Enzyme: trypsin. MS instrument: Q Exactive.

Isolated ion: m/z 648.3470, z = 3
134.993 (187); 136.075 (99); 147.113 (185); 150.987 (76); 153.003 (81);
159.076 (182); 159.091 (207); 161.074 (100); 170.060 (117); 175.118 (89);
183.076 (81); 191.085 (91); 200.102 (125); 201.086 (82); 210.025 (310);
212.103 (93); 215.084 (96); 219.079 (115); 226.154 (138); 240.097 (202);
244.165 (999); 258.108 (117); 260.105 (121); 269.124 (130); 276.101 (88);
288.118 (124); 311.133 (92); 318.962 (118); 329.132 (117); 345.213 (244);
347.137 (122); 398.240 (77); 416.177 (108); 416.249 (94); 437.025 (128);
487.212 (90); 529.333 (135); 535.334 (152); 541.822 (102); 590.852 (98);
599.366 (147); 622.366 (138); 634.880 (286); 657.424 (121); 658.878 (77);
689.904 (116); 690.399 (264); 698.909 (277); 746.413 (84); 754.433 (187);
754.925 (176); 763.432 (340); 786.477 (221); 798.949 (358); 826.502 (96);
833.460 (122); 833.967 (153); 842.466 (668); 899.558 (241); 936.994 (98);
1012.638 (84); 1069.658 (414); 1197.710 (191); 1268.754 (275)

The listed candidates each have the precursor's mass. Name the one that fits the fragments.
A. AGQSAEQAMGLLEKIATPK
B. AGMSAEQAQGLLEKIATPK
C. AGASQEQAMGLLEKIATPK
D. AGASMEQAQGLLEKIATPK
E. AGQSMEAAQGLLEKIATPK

AGMSAEQAQGLLEKIATPK, choice B. Counting the matched b and y ions gives 11 for A, 21 for B, 12 for C, 18 for D and 15 for E.

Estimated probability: 99%
Matched peaks: 147.113 y1, 159.076 SA internal, 183.076 AE-H2O internal, 191.085 MS-CO internal, 200.102 QA internal, 201.086 AE internal, 219.079 MS internal, 226.154 y2-H2O, 240.097 EQ-H2O internal, 244.165 y2, 258.108 EQ internal, 260.105 b3, 276.101 GMS internal, 288.118 SAE internal, 345.213 y3, 347.137 b4, 398.240 y4-H2O, 416.177 SAEQ internal, 416.249 y4, 529.333 y5, 535.334 y10^2, 590.852 y11-NH3^2, 599.366 y11^2, 634.880 y12^2, 657.424 y6, 689.904 y13-H2O^2, 690.399 y13-NH3^2, 698.909 y13^2, 754.925 y14-NH3^2, 763.432 y14^2, 786.477 y7, 798.949 y15^2, 833.460 y16-H2O^2, 833.967 y16-H2O^2+i, 842.466 y16^2, 899.558 y8, 1012.638 y9, 1069.658 y10, 1197.710 y11, 1268.754 y12